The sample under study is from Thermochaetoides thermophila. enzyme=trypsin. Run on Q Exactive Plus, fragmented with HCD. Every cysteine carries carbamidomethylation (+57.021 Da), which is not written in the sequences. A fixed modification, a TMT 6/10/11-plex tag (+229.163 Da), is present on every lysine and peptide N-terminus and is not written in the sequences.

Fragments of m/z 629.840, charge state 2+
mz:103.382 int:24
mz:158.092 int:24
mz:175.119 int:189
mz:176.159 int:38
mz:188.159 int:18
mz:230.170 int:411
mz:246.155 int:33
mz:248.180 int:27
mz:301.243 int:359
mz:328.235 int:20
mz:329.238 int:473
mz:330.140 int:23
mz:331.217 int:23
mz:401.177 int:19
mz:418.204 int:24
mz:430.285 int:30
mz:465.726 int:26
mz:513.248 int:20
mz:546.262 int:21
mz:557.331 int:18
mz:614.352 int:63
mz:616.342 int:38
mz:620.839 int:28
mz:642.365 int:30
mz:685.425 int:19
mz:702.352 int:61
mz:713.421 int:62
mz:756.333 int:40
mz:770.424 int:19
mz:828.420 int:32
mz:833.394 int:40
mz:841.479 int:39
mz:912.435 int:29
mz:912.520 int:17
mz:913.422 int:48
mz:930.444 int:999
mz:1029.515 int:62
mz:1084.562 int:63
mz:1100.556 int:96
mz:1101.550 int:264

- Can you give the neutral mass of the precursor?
  1257.665 Da = 2 × (m/z − 1.00728).

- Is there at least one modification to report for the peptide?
  Modifications to report: none.

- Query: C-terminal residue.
  R (arginine).

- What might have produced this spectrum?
  VPMGVQAGDR
Match confidence: 99%

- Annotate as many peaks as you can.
    158.092 y1-NH3
  175.119 y1
  230.170 cleaved tag
  301.243 a1
  329.238 b1
  330.140 y3-NH3
  401.177 y4-NH3
  418.204 y4
  465.726 y9^2+
  513.248 int. PMGVQ
  546.262 y5
  557.331 b3
  614.352 b4
  620.839 precursor-H2O^2+
  685.425 a5
  702.352 y7
  713.421 b5
  833.394 y8
  841.479 b6
  912.435 y9-H2O
  912.520 b7
  913.422 y9-NH3
  930.444 y9
  1084.562 b9